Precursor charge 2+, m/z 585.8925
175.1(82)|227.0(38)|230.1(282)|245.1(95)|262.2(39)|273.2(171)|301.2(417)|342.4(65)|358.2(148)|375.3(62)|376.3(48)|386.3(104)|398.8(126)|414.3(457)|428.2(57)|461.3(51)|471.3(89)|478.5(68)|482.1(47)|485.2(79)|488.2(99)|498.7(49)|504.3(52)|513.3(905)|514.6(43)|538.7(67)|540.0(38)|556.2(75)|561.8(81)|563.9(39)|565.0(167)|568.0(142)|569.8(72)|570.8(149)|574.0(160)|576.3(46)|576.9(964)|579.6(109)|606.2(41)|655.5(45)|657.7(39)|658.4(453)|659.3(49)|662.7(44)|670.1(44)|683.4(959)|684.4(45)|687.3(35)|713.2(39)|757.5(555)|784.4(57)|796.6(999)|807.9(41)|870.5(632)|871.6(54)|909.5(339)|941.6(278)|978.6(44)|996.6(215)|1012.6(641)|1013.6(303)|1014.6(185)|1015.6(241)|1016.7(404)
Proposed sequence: (+229.16)-ALVAVLLSR
How sure: confident, 99%
Theoretical neutral mass: 1169.7699 Da; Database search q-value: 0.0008; Neutral mass: 1169.770 Da
Fragment annotation:
y1 175.1
y2 262.2
y3 375.3
y4 488.2
y6 658.4
y7 757.5
y8 870.5
b1 301.2
b2 414.3
b3 513.3
b5 683.4
b6 796.6
b7 909.5
b8 996.6
y3-NH3 358.2
y4-NH3 471.3
b8-H2O 978.6
a1 273.2
a2 386.3
a3 485.2
a5 655.5
y2-NH3 or y4(2+) 245.1
precursor-H2O(2+) 576.9
y6 13C 659.3
b5 13C 684.4
y8 13C 871.6

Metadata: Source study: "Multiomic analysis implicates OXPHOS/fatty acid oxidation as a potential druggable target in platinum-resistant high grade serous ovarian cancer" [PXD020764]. Sample origin: Homo sapiens. Recorded for this sample: material: cells; health: high grade serous ovarian cancer; extract: acetyl-lysine peptide enrichment (acetylome); multiplexed conditions: cell line pairs (platinum-sensitive and resistant), carboplatin 8 h, 24 h or vehicle, plus bridge channel. The proteins were cleaved with trypsin. Setup: Orbitrap Fusion, CID. MS2 resolution: low (0.5 m/z tolerance).